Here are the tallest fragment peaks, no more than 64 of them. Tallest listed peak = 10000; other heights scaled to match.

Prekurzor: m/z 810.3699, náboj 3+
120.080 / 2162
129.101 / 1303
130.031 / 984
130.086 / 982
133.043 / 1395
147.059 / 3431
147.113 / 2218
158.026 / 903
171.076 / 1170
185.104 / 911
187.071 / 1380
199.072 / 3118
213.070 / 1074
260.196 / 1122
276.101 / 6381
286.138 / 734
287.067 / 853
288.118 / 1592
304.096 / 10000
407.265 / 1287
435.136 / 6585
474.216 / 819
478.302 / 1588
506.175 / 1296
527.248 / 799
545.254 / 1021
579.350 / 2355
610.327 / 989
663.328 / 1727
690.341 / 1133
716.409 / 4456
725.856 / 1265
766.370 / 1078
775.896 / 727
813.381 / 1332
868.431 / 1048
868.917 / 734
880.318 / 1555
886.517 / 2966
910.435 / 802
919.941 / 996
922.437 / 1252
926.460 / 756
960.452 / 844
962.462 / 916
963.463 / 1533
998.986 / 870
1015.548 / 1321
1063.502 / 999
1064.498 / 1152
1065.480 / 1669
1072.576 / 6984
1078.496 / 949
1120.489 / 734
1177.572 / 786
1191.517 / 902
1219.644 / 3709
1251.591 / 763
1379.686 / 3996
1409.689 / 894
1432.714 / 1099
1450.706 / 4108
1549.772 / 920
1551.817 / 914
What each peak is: [(147.113, "y1 +K"), (260.196, "y2 +L"), (407.265, "y3 +F"), (478.302, "y4 +A"), (579.350, "y5 +T"), (716.409, "y6 +H"), (886.517, "y8 +GI"), (1015.548, "y9 +E"), (1072.576, "y10 +G"), (1219.644, "y11 +F"), (610.327, "y11^2"), (1379.686, "y12 +C(+57.02)"), (690.341, "y12^2"), (1450.706, "y13 +A"), (725.856, "y13^2"), (1549.772, "y14 +V"), (868.431, "y16^2 +GE"), (962.462, "y18^2 +ST"), (1063.502, "y20^2 +MA"), (304.096, "b2 +C(+57.02)E(+14.02)"), (435.136, "b3 +M"), (506.175, "b4 +A"), (880.318, "b8"), (129.101, "y1-H2O"), (130.086, "y1-NH3"), (1432.714, "y13-H2O"), (910.435, "y17-NH3^2"), (133.043, "a1"), (276.101, "a2"), (187.071, "int(GE)"), (286.138, "int(GEV)"), (288.118, "int(TGE)"), (120.080, "F immonium")]
First choice: C(+57.02)E(+14.02)MASTGEVAC(+57.02)FGEGIHTAFLK (fairly confident, 90%)
Mass error: +0.7 ppm
Bonds covered: 17 of 21
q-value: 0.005

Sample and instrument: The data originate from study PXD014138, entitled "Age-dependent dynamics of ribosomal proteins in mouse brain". The analysed material came from Mus musculus. Sample details: strain: CD-1 IGS. Proteins were digested with trypsin. The mass spectrometer was Orbitrap Fusion.